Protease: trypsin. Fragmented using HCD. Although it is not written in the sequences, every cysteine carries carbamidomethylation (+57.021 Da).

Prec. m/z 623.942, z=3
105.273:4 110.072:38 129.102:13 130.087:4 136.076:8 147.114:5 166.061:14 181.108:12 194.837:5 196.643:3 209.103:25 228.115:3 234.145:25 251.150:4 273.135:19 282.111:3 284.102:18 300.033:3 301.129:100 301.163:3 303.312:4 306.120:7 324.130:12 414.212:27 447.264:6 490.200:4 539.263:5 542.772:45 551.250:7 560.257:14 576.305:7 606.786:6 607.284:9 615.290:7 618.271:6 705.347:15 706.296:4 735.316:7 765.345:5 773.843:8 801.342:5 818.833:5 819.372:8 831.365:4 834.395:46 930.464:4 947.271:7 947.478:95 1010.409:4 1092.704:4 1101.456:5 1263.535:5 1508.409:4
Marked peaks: 147.11 [y1 +K], 234.15 [y2 +S], 735.32 [y7], 1263.54 [y12], 773.84 [y15²⁺ +PSV], 831.37 [y16²⁺ +D], 209.10 [b2 +HA], 324.13 [b3 +D], 607.28 [b6 +PSV], 818.83 [b16²⁺], 129.10 [y1-H2O], 130.09 [y1-NH3], 765.35 [y15-NH3²⁺], 306.12 [b3-H2O], 490.20 [b5-H2O], 181.11 [a2], 618.27 [parent-NH3³⁺], 110.07 [imm(H)], 136.08 [imm(Y)]
Shortlist: {"HADPSVYGGNHNNTGDSK": "90%"}
Monoisotopic mass: 1868.8038 Da; Share of listed intensity explained: 28%; Backbone bonds with an ion: 6 of 17; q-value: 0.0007; Measured neutral mass: 1868.804 Da; Residues whose order the peaks leave open: H1-A2, P4-V6, Y7-H11, N12-D16
Probably mixed in: YHIEEEGSRK, 2+, precursor 624.30. Ions: 301.13 [b2], 414.21 [b3], 447.26 [y4], 801.34 [b6], 834.40 [y7], 947.48 [y8]